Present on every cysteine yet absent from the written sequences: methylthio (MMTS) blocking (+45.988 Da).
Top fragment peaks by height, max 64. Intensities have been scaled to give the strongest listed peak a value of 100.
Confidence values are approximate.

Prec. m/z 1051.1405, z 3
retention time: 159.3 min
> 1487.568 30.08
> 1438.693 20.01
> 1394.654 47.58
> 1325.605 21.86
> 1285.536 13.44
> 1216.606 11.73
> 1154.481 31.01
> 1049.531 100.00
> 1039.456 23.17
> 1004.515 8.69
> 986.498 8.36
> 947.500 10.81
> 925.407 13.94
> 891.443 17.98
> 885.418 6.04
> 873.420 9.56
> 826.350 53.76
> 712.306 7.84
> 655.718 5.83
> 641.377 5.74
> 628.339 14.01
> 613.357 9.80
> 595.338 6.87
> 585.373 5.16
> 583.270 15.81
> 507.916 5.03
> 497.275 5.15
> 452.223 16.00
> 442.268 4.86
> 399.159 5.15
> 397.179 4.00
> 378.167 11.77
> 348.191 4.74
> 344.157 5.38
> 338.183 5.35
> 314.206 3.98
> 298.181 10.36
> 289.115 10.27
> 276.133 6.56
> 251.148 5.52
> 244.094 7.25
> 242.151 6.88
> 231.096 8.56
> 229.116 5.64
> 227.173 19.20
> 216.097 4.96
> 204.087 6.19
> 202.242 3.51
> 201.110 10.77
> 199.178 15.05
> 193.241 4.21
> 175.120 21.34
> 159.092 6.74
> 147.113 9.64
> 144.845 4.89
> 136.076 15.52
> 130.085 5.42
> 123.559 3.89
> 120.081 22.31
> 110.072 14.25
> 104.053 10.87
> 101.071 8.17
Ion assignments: 101.071 immonium Q; 104.053 immonium M; 136.076 immonium Y; 175.120 y1; 199.178 a2; 216.097 int. QS; 227.173 b2; 229.116 int. EV; 242.151 int. LQ; 244.094 int. NE; 289.115 int. SSN; 338.183 y2; 378.167 int. VYD; 442.268 int. ILQS; 452.223 y3; 583.270 y4; 595.338 b6-H2O; 613.357 b6; 712.306 y5; 826.350 y6; 873.420 b8-H2O; 891.443 b8; 925.407 y7; 1004.515 b9; 1039.456 y8; 1154.481 y9; 1285.536 y10; 1487.568 y12
Possible sequences:
- LLASEVYDILQSSNMSDMDNVNEMNYR - 0.99
Share of listed intensity explained: 49% | Bond coverage: 15 of 26 | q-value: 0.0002 | Protein match: Armadillo repeat-containing protein 1 (ARMC1, Q5ZMQ0) | Location: 98-124 | Organism: Gallus gallus | Residues the ladder does not order: A3-V6, Y7-D8, L10-M15, S16-D17

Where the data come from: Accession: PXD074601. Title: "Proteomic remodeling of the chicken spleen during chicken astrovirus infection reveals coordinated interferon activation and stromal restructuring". The sample material stems from Gallus gallus. Protease: trypsin. Note that the instrument was Q Exactive.